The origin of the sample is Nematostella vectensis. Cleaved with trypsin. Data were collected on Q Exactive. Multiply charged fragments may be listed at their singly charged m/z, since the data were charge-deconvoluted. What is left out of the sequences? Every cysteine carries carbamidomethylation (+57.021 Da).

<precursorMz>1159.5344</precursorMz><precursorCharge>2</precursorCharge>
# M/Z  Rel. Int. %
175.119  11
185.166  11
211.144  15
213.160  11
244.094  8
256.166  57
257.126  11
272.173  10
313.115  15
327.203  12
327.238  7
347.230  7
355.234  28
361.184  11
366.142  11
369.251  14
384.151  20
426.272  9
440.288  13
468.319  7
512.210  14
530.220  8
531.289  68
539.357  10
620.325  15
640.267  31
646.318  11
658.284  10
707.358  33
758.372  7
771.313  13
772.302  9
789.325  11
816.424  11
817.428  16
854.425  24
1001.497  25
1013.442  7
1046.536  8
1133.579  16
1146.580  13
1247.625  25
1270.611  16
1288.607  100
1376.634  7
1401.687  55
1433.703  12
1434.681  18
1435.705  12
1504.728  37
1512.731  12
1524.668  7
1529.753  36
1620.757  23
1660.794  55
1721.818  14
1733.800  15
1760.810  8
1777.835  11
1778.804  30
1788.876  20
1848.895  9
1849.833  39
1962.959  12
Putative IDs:
  ENSAQQMQIEGTFFSSGETVK (prob. 99%)
Precursor mass error: +0.4 ppm
Explained intensity: 44%
Bond coverage: 11 of 20
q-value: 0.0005
Source protein: Vitellogenin (NEMVEDRAFT_v1g205229, A7S177)
Residues: 1128-1148
Fragment matches:
ion	m/z
b2	244.094
int QQ	257.126
b3-H2O	313.115
y3	347.230
b4-H2O	384.151
b5-H2O	512.210
b5	530.220
y6	620.325
b6-H2O	640.267
b6	658.284
y7	707.358
b7-H2O	771.313
b7-NH3	772.302
b7	789.325
y8	854.425
y9	1001.497
b9-NH3	1013.442
y12-H2O	1270.611
y12	1288.607
y13	1401.687
y14-NH3	1512.731
y14	1529.753
y15	1660.794